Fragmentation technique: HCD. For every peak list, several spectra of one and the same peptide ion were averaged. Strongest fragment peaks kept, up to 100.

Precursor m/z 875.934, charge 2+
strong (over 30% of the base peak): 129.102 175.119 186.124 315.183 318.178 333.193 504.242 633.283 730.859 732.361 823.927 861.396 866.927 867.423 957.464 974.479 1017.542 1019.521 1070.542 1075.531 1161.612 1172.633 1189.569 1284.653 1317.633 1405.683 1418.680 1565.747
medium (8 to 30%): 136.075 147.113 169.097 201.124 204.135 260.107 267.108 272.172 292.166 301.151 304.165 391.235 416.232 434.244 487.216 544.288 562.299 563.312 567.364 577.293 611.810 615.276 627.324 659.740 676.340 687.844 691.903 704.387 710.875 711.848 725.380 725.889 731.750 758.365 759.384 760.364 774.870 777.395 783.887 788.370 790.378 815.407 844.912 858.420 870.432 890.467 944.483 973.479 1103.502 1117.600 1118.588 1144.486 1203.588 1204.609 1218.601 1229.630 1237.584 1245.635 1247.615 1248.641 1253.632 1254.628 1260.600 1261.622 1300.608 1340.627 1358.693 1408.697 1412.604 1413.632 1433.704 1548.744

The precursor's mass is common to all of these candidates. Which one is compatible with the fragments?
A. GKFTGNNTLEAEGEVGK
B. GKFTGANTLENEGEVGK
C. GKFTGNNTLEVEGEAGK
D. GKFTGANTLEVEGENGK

Option D.

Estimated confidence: 99%
Peak annotations: 129.102 -> y1-H2O | 1418.680 -> y14 | 504.242 -> y5 | 1317.633 -> y13 | 867.423 -> prec-NH3++ | 186.124 -> b2 | 333.193 -> b3 | 732.361 -> y7 | 861.396 -> y8 | 633.283 -> y6 | 866.927 -> prec-H2O++ | 1189.569 -> y11 | 974.479 -> y9 | 318.178 -> y3 | 1075.531 -> y10 | 957.464 -> y9-NH3 | 1405.683 -> a14 | 315.183 -> b3-H2O | 1019.521 -> b10 | 1565.747 -> y15 | 434.244 -> b4 | 204.135 -> y2 | 1118.588 -> b11 | 1260.600 -> y12 | 676.340 -> b7 | 562.299 -> b6 | 147.113 -> y1 | 1433.704 -> b14 | 1247.615 -> b12 | 487.216 -> y5-NH3 | 169.097 -> b2-NH3 | 301.151 -> y3-NH3 | 1300.608 -> y13-NH3 | 615.276 -> y6-H2O | 759.384 -> b8-H2O | 890.467 -> b9 | 777.395 -> b8 | 416.232 -> b4-H2O | 1261.622 -> y12 13C | 760.364 -> b8-NH3 | 1229.630 -> b12-H2O | 544.288 -> b6-H2O | 774.870 -> y15-NH3++